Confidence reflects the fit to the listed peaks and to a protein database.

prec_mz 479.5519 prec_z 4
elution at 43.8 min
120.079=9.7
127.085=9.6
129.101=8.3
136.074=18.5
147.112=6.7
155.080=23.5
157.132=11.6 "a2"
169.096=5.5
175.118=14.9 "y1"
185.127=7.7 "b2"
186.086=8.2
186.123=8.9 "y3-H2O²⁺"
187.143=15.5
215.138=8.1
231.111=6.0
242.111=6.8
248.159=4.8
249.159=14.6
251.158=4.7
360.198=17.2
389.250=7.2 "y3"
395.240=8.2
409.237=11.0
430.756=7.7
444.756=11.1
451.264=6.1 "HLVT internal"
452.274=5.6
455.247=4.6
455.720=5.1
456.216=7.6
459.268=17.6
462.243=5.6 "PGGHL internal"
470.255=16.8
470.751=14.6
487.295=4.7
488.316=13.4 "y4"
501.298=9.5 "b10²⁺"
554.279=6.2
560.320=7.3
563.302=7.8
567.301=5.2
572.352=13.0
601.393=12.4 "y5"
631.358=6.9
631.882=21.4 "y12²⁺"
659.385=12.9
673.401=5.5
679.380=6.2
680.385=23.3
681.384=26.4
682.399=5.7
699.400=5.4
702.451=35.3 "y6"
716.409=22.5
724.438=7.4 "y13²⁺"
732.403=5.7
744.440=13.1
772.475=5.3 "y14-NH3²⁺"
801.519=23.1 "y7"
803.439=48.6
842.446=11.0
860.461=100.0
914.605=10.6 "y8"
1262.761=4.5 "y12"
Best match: LAGLLK[Carbamidomethyl]PGGHLVTLVTLR
How sure: good, 90%
Not ruled out: none close
Molecular formula: C88H155N25O22 | Precursor error: +0.3 ppm | Explained intensity: 25% | Protein: Indolethylamine N-methyltransferase (Inmt, P40936) | Position in protein: 184-201 | Protein's organism: Mus musculus | Precursor neutral mass: 1914.178 Da | Stretches of unproven order: L1-A2, G3-L5, P7-H10, T16-L17

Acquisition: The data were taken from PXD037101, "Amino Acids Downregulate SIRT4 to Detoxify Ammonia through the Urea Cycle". The sample derives from Mus musculus. The study asks how amino acids regulate ammonia removal and shows that SIRT4 removes lysine carbamylation from ornithine transcarbamylase (OTC K307) to inactivate it. These two runs are carbamyl-lysine-enriched peptide analyses of mouse liver, used to screen for carbamylated proteins. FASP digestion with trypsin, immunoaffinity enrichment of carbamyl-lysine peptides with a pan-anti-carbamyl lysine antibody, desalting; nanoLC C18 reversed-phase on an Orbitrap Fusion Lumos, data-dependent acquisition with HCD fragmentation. Sample conditions: material: liver; extract: carbamyl-lysine peptide immunoenrichment. Cleaved with trypsin. These are HCD spectra acquired on Orbitrap Fusion Lumos.